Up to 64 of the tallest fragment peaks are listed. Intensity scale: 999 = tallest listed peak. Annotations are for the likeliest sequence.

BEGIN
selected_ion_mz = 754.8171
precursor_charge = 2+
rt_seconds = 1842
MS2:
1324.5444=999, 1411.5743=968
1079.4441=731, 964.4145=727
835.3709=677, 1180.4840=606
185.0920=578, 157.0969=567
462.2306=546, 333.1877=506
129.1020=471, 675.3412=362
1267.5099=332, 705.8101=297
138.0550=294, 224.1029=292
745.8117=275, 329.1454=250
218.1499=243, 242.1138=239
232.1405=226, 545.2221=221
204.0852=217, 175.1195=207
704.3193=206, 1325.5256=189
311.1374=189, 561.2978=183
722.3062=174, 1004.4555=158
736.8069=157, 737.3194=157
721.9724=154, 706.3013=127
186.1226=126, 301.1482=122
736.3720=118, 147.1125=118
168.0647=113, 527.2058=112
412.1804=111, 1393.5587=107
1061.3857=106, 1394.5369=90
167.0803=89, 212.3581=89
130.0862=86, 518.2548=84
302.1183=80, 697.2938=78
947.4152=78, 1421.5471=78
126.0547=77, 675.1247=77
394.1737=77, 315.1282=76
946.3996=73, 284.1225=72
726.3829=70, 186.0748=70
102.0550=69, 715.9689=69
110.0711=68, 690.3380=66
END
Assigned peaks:
- 175.1195: y1
- 232.1405: y2
- 333.1877: y3
- 462.2306: y4
- 561.2978: y5
- 675.3412: y6
- 835.3709: y7
- 964.4145: y8
- 1079.4441: y9
- 1180.4840: y10
- 1267.5099: y11
- 1324.5444: y12
- 1411.5743: y13
- 185.0920: b2
- 242.1138: b3
- 329.1454: b4
- 545.2221: b6
- 946.3996: y8-H2O
- 1393.5587: y13-H2O
- 1394.5369: y13-NH3
- 167.0803: b2-H2O
- 224.1029: b3-H2O
- 311.1374: b4-H2O
- 412.1804: b5-H2O
- 527.2058: b6-H2O
- 157.0969: a2
- 301.1482: a4
- 745.8117: parent-H2O++
- 102.0550: imm. E
Best hit: PSGSTDEC[Carbamidomethyl]NVETGR, probability 0.99
Chemical formula: C57H93N19O27S | Theoretical neutral mass: 1507.6209 Da | Error: -0.8 ppm | Share of listed intensity explained: 69% | Organism: Mus musculus | Order not fixed by the main ion series: none

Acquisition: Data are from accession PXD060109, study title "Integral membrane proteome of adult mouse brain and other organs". Organism(s): Mus musculus. Experimental condition: genotype: wild type; material: lung; extract: integral membrane fraction (carbonate-extracted); time: adult. Digested with trypsin.